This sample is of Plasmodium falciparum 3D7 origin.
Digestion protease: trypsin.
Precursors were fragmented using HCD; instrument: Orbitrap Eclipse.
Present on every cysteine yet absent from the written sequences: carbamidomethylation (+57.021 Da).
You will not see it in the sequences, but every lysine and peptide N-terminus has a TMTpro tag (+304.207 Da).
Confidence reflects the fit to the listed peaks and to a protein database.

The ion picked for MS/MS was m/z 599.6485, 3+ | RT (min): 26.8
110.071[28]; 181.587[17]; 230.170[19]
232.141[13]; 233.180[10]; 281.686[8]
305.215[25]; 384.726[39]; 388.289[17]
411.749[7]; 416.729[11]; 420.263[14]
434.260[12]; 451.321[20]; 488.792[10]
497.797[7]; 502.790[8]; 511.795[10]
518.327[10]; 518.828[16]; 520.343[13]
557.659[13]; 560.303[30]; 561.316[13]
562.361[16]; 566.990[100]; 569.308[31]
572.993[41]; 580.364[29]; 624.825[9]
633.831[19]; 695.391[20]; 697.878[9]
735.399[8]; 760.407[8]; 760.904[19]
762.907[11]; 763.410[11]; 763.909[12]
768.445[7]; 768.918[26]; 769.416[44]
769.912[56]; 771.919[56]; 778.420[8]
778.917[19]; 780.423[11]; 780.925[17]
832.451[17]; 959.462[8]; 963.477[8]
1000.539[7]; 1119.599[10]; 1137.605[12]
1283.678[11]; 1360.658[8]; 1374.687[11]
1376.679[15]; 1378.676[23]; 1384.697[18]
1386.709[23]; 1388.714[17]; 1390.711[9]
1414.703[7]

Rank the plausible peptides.
1. TRHS(ph)VHDEK, high

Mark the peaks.
110.071 → imm H
281.686 → b_2^2
305.215 → intact tag
384.726 → b_4-H3PO4^2
416.729 → y_4^2
434.260 → b_5-H3PO4^2
451.321 → y_1
502.790 → b_6-H3PO4^2
560.303 → b_7-H3PO4^2
562.361 → b_2
566.990 → precursor-H3PO4^3
569.308 → y_7-H3PO4^2
580.364 → y_2
624.825 → b_8-H3PO4^2
695.391 → y_3
768.445 → b_4-H3PO4
832.451 → y_4
1000.539 → y_6-H3PO4
1119.599 → b_7-H3PO4
1137.605 → y_7-H3PO4

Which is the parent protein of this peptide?
Uncharacterized protein (PF3D7_0508900, Q8I414), residues 1738 to 1746.

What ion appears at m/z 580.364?
m/z 580.364 is due to y_2, that is, the last 2 residues (EK), charge 1+.

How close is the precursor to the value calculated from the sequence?
The calculated m/z is 599.6482, so the error is +0.5 ppm.